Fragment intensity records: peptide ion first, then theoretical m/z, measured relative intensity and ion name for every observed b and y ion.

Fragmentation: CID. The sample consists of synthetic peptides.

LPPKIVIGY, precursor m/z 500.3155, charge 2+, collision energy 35
[182.081,7] y1
[211.144,23] b2
[239.103,9] y2
[275.192,1] b5^2
[308.197,1] b3
[352.187,4] y3
[381.268,1] b7^2
[395.247,11] y7^2
[409.779,2] b8^2
[436.292,1] b4
[443.773,86] y8^2
[451.255,1] y4
[549.376,1] b5
[564.339,1] y5
[648.444,7] b6
[692.434,1] y6
[761.528,13] b7
[789.487,100] y7
[818.550,7] b8
[886.540,3] y8

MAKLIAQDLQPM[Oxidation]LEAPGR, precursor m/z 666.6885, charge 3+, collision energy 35
[203.085,1] b2
[232.140,1] y2
[265.140,1] y5^2
[279.178,1] b5^2
[329.193,7] y3
[331.180,1] b3
[378.725,1] b7^2
[395.200,1] y7^2
[400.230,8] y4
[436.239,2] b8^2
[443.726,100] y8^2
[444.264,100] b4
[492.781,4] b9^2
[507.755,4] y9^2
[529.273,8] y5
[556.810,15] b10^2
[557.348,20] b5
[564.298,2] y10^2
[605.337,1] b11^2
[621.811,8] y11^2
[628.385,4] b6
[642.357,10] y6
[678.854,1] b12^2
[685.840,2] y12^2
[721.359,12] y13^2
[735.396,4] b13^2
[756.444,8] b7
[777.901,2] y14^2
[789.392,2] y7
[799.918,8] b14^2
[834.443,1] y15^2
[835.436,7] b15^2
[871.471,6] b8
[883.963,1] b16^2
[886.445,48] y8
[898.490,1] y16^2
[912.473,1] b17^2
[934.009,1] y17^2
[984.555,7] b9
[1014.504,2] y9
[1112.613,38] b10
[1127.588,1] y10
[1209.666,1] b11
[1242.615,1] y11
[1356.701,1] b12
[1469.786,1] b13
[1598.828,1] b14

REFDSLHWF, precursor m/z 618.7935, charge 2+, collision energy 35
[286.151,1] b2
[318.143,1] b5^2
[345.174,1] y5^2
[352.166,17] y2
[433.219,1] b3
[443.214,100] b7^2
[476.222,1] y7^2
[489.224,11] y3
[536.254,79] b8^2
[548.246,27] b4
[602.309,2] y4
[635.278,2] b5
[689.341,12] y5
[748.362,41] b6
[804.367,1] y6
[885.421,76] b7
[951.436,1] y7
[1071.501,1] b8
[1080.479,1] y8

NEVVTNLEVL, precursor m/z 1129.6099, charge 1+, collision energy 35
[343.161,5] b3
[360.213,1] y3
[442.230,2] b4
[473.297,1] y4
[543.277,4] b5
[587.340,2] y5
[657.320,6] b6
[688.388,10] y6
[770.404,38] b7
[787.456,10] y7
[886.524,5] y8
[899.447,59] b8
[998.515,100] b9
[1015.567,1] y9

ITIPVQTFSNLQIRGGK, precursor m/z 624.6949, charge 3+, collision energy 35
[204.134,1] y2
[209.132,1] y4^2
[215.139,3] b2
[328.223,1] b3
[386.245,1] y7^2
[417.257,1] y4
[425.276,1] b4
[443.267,1] y8^2
[486.783,1] y9^2
[524.344,1] b5
[530.341,1] y5
[560.317,1] y10^2
[610.841,1] y11^2
[652.403,1] b6
[658.399,1] y6
[724.404,1] y13^2
[753.451,1] b7
[771.484,1] y7
[772.931,100] y14^2
[806.464,1] b14^2
[829.473,39] y15^2
[863.486,1] b16^2
[879.997,11] y16^2
[885.526,5] y8
[972.559,1] y9
[987.551,1] b9
[1101.594,1] b10

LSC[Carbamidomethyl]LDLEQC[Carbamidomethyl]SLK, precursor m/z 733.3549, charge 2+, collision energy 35
[260.197,2] y2
[347.229,11] y3
[361.154,16] b3
[382.684,1] y6^2
[439.226,1] y7^2
[474.238,11] b4
[496.740,1] y8^2
[507.260,35] y4
[553.282,2] y9^2
[589.265,27] b5
[633.297,100] y10^2
[635.318,46] y5
[676.813,19] y11^2
[702.349,21] b6
[764.361,69] y6
[831.392,19] b7
[877.445,49] y7
[959.450,14] b8
[992.472,92] y8
[1105.556,35] y9
[1119.481,7] b9
[1206.513,4] b10
[1265.586,10] y10
[1319.597,11] b11
[1352.618,2] y11

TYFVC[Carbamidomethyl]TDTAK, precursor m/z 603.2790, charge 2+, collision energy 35
[218.150,1] y2
[265.118,27] b2
[319.198,2] y3
[348.155,1] y6^2
[397.689,1] y7^2
[412.187,20] b3
[434.225,3] y4
[471.223,25] y8^2
[511.255,11] b4
[535.272,7] y5
[552.755,3] y9^2
[671.286,2] b5
[695.303,37] y6
[772.333,1] b6
[794.371,35] y7
[887.360,2] b7
[941.440,100] y8
[988.408,1] b8
[1059.445,1] b9
[1104.503,1] y9

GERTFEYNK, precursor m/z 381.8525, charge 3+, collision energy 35
[131.081,1] y2^2
[147.113,4] y1
[172.090,1] b3^2
[187.071,14] b2
[212.613,8] y3^2
[222.614,4] b4^2
[261.156,10] y2
[277.134,9] y4^2
[296.148,52] b5^2
[343.172,9] b3
[350.669,14] y5^2
[360.669,41] b6^2
[401.193,1] y6^2
[424.219,100] y3
[442.201,6] b7^2
[444.220,11] b4
[479.243,76] y7^2
[499.222,5] b8^2
[543.764,4] y8^2
[553.262,75] y4
[591.289,17] b5
[700.330,4] y5
[720.331,5] b6
[801.378,1] y6
[883.394,1] b7